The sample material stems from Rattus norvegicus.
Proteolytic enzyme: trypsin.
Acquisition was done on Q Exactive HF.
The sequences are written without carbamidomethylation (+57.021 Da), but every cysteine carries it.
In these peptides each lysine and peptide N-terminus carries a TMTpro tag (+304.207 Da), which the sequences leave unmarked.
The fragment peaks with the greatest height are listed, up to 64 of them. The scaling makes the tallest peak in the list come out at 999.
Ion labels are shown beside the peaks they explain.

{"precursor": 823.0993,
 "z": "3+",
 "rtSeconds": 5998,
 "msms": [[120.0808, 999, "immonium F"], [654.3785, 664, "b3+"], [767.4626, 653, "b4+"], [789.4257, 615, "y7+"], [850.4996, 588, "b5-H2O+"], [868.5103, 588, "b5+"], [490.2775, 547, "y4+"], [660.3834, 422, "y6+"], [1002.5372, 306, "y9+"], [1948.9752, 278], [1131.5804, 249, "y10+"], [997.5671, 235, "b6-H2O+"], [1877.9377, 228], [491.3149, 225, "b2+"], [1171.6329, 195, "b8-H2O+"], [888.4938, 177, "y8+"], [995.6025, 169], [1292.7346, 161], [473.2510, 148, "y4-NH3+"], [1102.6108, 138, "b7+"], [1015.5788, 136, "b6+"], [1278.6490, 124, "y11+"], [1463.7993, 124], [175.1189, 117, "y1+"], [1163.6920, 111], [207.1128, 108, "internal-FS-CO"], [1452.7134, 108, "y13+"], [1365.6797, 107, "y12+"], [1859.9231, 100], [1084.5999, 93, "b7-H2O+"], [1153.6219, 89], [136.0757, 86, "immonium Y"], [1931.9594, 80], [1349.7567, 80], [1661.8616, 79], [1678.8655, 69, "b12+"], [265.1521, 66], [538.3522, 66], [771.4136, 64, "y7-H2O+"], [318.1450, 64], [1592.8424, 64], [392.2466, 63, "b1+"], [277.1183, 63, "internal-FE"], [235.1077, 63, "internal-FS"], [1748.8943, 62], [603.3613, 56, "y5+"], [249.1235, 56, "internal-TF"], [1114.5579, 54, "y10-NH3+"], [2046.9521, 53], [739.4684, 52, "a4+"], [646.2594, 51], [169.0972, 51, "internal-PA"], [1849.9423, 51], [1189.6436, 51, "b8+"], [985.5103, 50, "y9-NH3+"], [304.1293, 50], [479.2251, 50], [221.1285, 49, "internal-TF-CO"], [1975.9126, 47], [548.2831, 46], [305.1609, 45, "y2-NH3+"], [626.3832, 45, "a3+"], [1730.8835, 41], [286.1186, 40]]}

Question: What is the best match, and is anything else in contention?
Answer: {"SVYITFSSFENVEGLPAFR": "99%"}

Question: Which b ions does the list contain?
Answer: b1, b2, b3, b4, b5, b6, b7, b8 and b12.

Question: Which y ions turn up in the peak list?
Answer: y1, y4, y5, y6, y7, y8, y9, y10, y11, y12 and y13.

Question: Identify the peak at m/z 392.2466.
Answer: The ion observed at m/z 392.2466 is b1+. It represents the first residue (S), charge 1+.

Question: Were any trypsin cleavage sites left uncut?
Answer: No, none.